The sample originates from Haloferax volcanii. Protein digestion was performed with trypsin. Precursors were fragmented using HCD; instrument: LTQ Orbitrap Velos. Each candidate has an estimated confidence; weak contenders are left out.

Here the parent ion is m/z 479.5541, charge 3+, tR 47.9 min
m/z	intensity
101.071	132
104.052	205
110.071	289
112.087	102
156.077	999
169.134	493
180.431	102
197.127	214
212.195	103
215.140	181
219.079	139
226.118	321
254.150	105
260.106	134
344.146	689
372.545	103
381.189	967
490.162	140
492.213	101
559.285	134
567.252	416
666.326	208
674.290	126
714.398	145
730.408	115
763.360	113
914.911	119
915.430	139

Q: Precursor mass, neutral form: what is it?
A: The m/z less the proton mass (1.00728), all multiplied by 3, is 1435.640 Da.

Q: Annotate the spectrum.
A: [(101.071, "imm Q"), (104.052, "imm M"), (110.071, "imm H"), (156.077, "y1"), (169.134, "internal PV-CO"), (197.127, "internal PV"), (226.118, "internal PQ"), (254.150, "internal PVG"), (260.106, "internal MQ"), (344.146, "b3"), (381.189, "y3"), (490.162, "internal DDMQ"), (492.213, "y4-H2O"), (567.252, "y5"), (666.326, "y6"), (674.290, "b6")]

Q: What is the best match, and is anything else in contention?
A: IDDMQAPVGEPQH
Probability: 0.99

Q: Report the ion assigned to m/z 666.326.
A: m/z 666.326 is identified as y6, representing the last 6 residues (VGEPQH), charge 1+.

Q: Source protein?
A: HTH domain-containing protein (FQA18_02045, A0A6C0UTW8), residues 165 to 177; the same sequence is also encoded elsewhere (other genes: 1).

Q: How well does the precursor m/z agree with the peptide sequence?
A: The error is +0.2 ppm relative to the theoretical m/z of 479.5540.